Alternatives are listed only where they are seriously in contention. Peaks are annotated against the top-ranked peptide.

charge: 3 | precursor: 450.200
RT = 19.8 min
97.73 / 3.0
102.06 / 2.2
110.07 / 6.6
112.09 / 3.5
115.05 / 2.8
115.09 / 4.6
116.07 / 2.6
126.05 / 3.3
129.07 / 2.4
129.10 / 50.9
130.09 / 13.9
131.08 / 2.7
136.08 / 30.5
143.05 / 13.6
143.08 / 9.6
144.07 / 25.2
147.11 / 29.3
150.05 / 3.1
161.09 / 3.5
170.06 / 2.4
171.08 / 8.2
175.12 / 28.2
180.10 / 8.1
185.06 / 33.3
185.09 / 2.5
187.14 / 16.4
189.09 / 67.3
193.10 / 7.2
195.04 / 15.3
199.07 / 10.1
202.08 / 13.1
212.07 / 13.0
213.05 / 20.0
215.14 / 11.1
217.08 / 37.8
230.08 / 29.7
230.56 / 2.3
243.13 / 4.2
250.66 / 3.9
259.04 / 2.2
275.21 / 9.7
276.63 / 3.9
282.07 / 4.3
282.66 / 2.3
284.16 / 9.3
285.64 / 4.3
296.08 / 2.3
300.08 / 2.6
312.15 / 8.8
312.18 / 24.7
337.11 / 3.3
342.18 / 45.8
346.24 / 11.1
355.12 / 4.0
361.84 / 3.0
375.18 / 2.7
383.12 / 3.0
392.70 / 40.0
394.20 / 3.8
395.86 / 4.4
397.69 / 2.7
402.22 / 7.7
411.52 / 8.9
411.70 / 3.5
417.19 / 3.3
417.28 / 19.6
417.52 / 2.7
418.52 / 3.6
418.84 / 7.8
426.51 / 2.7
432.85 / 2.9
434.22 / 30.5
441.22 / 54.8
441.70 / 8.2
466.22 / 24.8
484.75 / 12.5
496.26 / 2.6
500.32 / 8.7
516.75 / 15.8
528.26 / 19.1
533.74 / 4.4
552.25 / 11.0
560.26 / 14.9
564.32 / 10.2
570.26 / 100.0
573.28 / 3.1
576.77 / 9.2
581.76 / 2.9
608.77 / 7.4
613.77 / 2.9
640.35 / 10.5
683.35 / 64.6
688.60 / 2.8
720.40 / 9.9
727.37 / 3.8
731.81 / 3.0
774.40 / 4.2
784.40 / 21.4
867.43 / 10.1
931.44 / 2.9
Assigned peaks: {"y1-H2O": 129.10, "y1-NH3": 130.09, "Y immonium": 136.08, "y1": 147.11, "a2": 202.08, "b2-H2O": 212.07, "b2-NH3": 213.05, "b2": 230.08, "y5-CH4SO++": 250.66, "y2": 275.21, "y5++": 282.66, "b3-NH3": 300.08, "y3": 346.24, "y7++": 392.70, "y4": 417.28, "y8-CH4SO++": 434.22, "y8++": 466.22, "y9-CH4SO++": 484.75, "y5-CH4SO": 500.32, "y9++": 516.75, "y10-CH4SO++": 528.26, "y10++": 560.26, "y5": 564.32, "y11-NH3++": 608.77, "y6": 727.37, "y7": 784.40, "y8": 931.44}
Proposed peptide: DNSTM(+15.99)GYM(+15.99)AAKK
Probability correct: 99%
Chemical formula: C54H89N15O21S2
Calculated monoisotopic mass: 1347.5799 Da
Bond coverage: 10 of 11
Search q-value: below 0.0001
From protein: Heat shock protein HSP 90-alpha (HSP90AA1, P07900)
Position in protein: 621-632
Observed mass: 1347.578 Da

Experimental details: Species: Homo sapiens. Proteolysis: trypsin. MS instrument: Q Exactive Plus | fragmentation: HCD.